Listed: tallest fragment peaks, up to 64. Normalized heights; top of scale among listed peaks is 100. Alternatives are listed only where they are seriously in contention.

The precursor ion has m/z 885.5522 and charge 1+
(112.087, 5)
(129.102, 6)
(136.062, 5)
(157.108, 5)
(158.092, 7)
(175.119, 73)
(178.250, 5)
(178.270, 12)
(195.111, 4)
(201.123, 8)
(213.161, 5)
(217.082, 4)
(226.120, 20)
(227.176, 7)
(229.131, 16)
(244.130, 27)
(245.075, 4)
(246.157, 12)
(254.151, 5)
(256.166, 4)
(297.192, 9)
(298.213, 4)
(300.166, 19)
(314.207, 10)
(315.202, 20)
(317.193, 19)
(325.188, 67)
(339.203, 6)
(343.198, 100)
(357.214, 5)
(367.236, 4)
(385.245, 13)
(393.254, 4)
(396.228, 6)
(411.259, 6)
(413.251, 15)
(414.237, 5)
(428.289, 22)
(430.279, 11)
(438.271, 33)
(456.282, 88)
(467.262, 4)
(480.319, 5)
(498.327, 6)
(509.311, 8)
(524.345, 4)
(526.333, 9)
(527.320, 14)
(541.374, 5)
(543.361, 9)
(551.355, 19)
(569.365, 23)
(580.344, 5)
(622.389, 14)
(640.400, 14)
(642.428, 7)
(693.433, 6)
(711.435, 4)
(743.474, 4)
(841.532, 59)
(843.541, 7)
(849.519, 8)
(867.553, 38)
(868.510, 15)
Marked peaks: y1 +R = 175.12, y2 +A = 246.16, y3 +A = 317.19, y4 +I = 430.28, y5 +I = 543.36, y6 +V = 642.43, y7 +T = 743.47, b3 +AAT = 244.13, b4 +V = 343.20, b5 +I = 456.28, b6 +I = 569.37, b7 +A = 640.40, b8 +A = 711.44, y1-H2O = 157.11, y4-NH3 = 413.25, y5-NH3 = 526.33, b4-H2O = 325.19, b5-H2O = 438.27, b6-H2O = 551.36, b7-H2O = 622.39, b8-H2O = 693.43, a4 = 315.20, a5 = 428.29, a6 = 541.37, p-H2O = 867.55, internal-TV = 201.12, internal-VI = 213.16, internal-II = 227.18, internal-IAA = 256.17, internal-IIA = 298.21, internal-TVI = 314.21, internal-ATVI = 385.25, imm R-NH3 = 112.09
First choice: AATVIIAAR, 99%
Theoretical neutral mass: 884.5444 Da; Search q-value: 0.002; Source protein: Membrane protein MLC1 (MLC1, Q15049); Protein's organism: Homo sapiens; Neutral mass: 884.545 Da; Residues the ladder does not order: none

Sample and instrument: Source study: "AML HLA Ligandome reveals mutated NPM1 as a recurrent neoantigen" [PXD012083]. Sampled organism(s): Homo sapiens. Sample details: clinical group: acute myeloid leukemia; extract: HLA-bound peptides (immunoprecipitation). Protease: none. Note that fragmentation was by HCD.